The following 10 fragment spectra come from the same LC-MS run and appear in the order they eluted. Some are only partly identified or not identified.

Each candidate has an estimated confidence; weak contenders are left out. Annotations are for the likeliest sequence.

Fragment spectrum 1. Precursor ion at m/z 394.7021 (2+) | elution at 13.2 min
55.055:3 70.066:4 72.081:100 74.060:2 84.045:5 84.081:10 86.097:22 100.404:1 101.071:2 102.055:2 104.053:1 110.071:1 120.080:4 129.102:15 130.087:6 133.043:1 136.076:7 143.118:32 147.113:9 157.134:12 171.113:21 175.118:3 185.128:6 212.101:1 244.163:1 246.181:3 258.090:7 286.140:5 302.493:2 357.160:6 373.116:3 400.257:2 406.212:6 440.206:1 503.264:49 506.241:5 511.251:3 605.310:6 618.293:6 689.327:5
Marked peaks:
P immonium: 70.066
V immonium: 72.081
K-NH3 immonium: 84.081
y1-H2O: 129.102
y1-NH3: 130.087
C(cam) immonium: 133.043
a2: 143.118
y1: 147.113
b2: 171.113
y2: 246.181
int. PC[+57.0215]: 258.090
b3: 286.140
int. PC[+57.0215]V: 357.160
int. N[+0.9840]PC[+57.0215]: 373.116
y3: 406.212
y4: 503.264
y5: 618.293
y6: 689.327
ID: VAN[+0.9840]PC[+57.0215]VK (99%)
Modifications: deamidation on N3 and carbamidomethylation on C5; Precursor error: -0.2 ppm; Species: Homo sapiens

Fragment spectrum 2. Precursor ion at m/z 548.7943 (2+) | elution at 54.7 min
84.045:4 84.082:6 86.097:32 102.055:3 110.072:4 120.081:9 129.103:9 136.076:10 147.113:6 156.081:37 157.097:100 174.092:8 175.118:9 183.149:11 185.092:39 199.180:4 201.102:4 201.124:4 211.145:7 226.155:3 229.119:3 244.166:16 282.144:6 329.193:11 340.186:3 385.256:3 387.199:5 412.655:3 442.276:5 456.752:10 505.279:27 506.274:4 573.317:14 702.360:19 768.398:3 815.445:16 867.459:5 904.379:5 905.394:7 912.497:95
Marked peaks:
E-H2O immonium: 84.045
L/I immonium: 86.097
E immonium: 102.055
a2: 157.097
y1: 175.118
int. PL-CO: 183.149
b2: 185.092
int. PL: 211.145
b3: 282.144
y3: 329.193
int. PLE: 340.186
y4: 442.276
y8^2: 456.752
y9^2: 505.279
y5: 573.317
y6: 702.360
b7: 768.398
y7: 815.445
y8: 912.497
ID: SPPLEMLGPR (99%)
Modifications: none; Precursor error: -0.6 ppm; Species: Homo sapiens

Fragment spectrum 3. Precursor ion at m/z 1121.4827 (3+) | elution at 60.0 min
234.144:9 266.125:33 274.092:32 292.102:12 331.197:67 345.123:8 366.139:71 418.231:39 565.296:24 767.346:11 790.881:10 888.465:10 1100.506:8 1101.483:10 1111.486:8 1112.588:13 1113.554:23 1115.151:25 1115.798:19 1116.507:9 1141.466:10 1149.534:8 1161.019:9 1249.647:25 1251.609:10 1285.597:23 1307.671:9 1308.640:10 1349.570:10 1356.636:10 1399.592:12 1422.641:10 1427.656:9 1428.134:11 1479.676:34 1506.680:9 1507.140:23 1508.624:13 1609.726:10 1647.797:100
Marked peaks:
y2: 234.144
y3: 331.197
b3: 345.123
y4: 418.231
y5: 565.296
y19^2: 1111.486
y10: 1112.588
precursor-NH3^3: 1115.798
b9: 1141.466
y20^2: 1161.019
y11: 1249.647
b23^2: 1399.592
y24^2: 1428.134
ID: SPC[+57.0215]YGYQWVSEEHEEAHHTAYLVFSPSK and an aluminium ion in place of three protons (+23.958 Da), position not fixed by the fragments (40%)

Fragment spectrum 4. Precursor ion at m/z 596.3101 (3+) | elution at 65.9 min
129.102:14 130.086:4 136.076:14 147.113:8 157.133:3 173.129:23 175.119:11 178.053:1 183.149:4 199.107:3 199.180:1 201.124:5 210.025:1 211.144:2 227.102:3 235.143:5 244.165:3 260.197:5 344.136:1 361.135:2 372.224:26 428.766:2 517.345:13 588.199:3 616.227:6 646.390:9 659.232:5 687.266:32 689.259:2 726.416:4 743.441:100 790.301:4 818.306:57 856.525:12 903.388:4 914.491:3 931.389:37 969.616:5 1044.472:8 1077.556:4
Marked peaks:
y1: 175.119
int. LP-CO: 183.149
int. PE-CO: 199.107
int. LP: 211.144
int. PE: 227.102
y6^2: 372.224
y7^2: 428.766
y4: 517.345
b5: 616.227
y5: 646.390
b6: 687.266
y6-NH3: 726.416
y6: 743.441
b7: 818.306
y7: 856.525
b8: 931.389
y8: 969.616
b9: 1044.472
ID: M[+15.9949]E[-18.0106]EVEAMLLPETLKR (30%) / M[+15.9949]EEVE[-18.0106]AMLLPETLKR (30%) / M[+15.9949]EE[-18.0106]VEAMLLPETLKR (30%)
Positional isomers that this scan does not fully resolve.
Species: Homo sapiens

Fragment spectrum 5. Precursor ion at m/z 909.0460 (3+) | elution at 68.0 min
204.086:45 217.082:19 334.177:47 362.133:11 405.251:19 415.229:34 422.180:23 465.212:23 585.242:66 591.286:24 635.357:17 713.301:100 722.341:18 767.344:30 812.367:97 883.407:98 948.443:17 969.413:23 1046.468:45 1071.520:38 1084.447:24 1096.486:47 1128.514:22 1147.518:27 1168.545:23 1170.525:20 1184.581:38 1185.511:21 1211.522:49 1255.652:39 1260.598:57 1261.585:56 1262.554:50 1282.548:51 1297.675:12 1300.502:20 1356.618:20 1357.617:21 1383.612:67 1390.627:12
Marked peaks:
int. DT: 217.082
int. YAV: 334.177
y3: 422.180
y4: 585.242
y5: 713.301
y6: 812.367
y7: 883.407
b8: 969.413
y8: 1046.468
y9: 1147.518
y10: 1262.554
b11: 1300.502
ID: GNDDHW[+31.9898]IVDTDYDTYAVQYSC[+57.0215]R (80%)

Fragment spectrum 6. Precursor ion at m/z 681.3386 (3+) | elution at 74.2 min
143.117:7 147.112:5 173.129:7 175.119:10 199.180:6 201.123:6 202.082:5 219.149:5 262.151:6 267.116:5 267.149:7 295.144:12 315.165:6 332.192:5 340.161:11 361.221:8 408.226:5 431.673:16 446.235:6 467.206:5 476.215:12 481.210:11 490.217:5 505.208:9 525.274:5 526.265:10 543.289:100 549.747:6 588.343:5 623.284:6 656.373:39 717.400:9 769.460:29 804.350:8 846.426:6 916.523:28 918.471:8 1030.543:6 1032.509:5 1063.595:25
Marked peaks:
y1: 147.112
int. TV-CO: 173.129
int. TV: 201.123
int. FF-CO: 267.149
int. FF: 295.144
y3-NH3: 315.165
y3: 332.192
int. PNQ: 340.161
int. FFI: 408.226
b8-H2O^2: 431.673
y4: 446.235
b9-H2O^2: 481.210
b9^2: 490.217
y5-NH3: 526.265
y5: 543.289
y6: 656.373
y7: 769.460
y8: 916.523
y9: 1063.595
ID: M[+15.9949]DYKGD[-18.0106]ATVFFILPNQGK (15%) / M[+15.9949]D[-18.0106]YKGDATVFFILPNQGK (15%) / M[+15.9949]DYKGDAT[-18.0106]VFFILPNQGK (5%)
Positional isomers that this scan does not fully resolve.

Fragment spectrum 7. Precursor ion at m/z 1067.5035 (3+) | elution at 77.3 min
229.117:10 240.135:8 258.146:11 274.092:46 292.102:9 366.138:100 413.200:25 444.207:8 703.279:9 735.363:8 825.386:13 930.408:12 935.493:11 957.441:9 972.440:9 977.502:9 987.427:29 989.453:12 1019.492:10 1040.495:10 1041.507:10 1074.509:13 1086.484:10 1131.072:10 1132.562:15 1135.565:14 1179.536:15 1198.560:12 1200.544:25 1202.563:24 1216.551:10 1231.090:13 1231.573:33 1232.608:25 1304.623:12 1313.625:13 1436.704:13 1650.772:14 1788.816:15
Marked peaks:
b2: 229.117
int. GSL-H2O: 240.135
int. GSL: 258.146
b4-H2O: 413.200
y3: 444.207
y6: 703.279
y9: 930.408
y10: 987.427
y11: 1086.484
y12: 1200.544
y23^2: 1202.563
y24^2: 1231.090
y25^2: 1304.623
y13: 1313.625
ID: DITTC[+57.0215]FGGSLGIQYEDKINVGGGLSGDHC[+57.0215]K as its M+2 isotope (90%)
Modifications: carbamidomethylation on C5 and carbamidomethylation on C29; Species: Homo sapiens

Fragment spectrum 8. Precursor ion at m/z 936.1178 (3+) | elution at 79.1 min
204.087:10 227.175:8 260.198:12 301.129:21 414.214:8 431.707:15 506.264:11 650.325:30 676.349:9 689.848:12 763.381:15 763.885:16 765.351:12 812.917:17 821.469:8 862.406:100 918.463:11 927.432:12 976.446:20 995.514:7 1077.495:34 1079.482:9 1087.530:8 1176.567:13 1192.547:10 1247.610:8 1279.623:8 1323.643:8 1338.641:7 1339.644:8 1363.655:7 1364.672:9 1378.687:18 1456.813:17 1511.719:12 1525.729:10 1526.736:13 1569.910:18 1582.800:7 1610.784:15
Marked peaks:
y8^2: 431.707
y4: 506.264
b5: 650.325
y7: 765.351
y8: 862.406
y9: 976.446
y10: 1077.495
y11: 1176.567
y12: 1323.643
ID: YFK[+57.0215]PGMPFDLMVFVTNPDGSPAYR (15%) / YFKPGMPFDLM[+57.0215]VFVTNPDGSPAYR (10%) / YFKPGM[+57.0215]PFDLMVFVTNPDGSPAYR (10%)
Positional isomers that this scan does not fully resolve.

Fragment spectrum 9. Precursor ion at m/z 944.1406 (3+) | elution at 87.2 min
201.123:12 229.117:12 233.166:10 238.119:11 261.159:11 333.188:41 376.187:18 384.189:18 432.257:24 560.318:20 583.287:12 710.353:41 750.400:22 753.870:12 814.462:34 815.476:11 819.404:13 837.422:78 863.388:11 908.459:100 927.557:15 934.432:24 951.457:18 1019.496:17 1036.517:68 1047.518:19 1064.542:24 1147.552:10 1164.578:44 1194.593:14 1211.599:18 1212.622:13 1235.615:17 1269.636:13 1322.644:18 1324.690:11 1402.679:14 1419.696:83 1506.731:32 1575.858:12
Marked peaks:
a2: 201.123
b2: 229.117
int. FL-CO: 233.166
int. FL: 261.159
y3: 333.188
b3: 376.187
int. PSAQ: 384.189
y4: 432.257
y5: 560.318
int. PSAQQA: 583.287
y13^2: 710.353
y14^2: 753.870
y7-H2O: 819.404
y7: 837.422
b7-NH3: 863.388
y8: 908.459
b8-NH3: 934.432
b8: 951.457
y9-NH3: 1019.496
y9: 1036.517
b9-NH3: 1047.518
b9: 1064.542
y10-NH3: 1147.552
y10: 1164.578
b10-NH3: 1194.593
y11: 1235.615
y12: 1322.644
b11: 1324.690
y13-NH3: 1402.679
y13: 1419.696
y14: 1506.731
ID: IDFLNNYALFLSPSAQQASW[+3.9949]QVSAR (90%)
Modifications: oxidation to kynurenine on W20; Precursor error: -3.0 ppm; Species: Homo sapiens

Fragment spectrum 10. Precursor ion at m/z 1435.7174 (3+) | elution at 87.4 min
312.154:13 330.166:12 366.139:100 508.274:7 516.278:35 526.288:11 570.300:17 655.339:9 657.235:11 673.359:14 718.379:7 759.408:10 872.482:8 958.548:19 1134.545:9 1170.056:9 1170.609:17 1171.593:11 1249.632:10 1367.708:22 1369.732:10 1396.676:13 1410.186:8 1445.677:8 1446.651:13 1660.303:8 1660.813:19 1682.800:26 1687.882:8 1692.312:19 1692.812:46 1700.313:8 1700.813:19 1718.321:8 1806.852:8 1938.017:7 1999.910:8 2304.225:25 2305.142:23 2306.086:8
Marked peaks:
b3-H2O: 312.154
b3: 330.166
b5-H2O: 526.288
y5: 570.300
b6-H2O: 673.359
y13^2: 759.408
y8: 958.548
y10: 1170.609
y30^2: 1692.312
y30^2 13C: 1692.812
ID: ETVLTFIDPEGSEVDM[+15.9949]VEEIDHIGIISFPDFKIPSNPR as its M+3 isotope (55%)

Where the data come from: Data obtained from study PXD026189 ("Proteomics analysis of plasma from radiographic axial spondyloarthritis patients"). The sample under study is from Homo sapiens. Plasma depleted of six abundant proteins (Hu6 affinity cartridge), short SDS-PAGE migration, single band excised, trypsin digestion, label-free LC-MS/MS on Q Exactive HF. Sample conditions: material: depleted plasma; treatment: adalimumab; clinical group: axial spondyloarthritis, non-responder. Peptides were produced with trypsin as the protease. The data come from Q Exactive HF.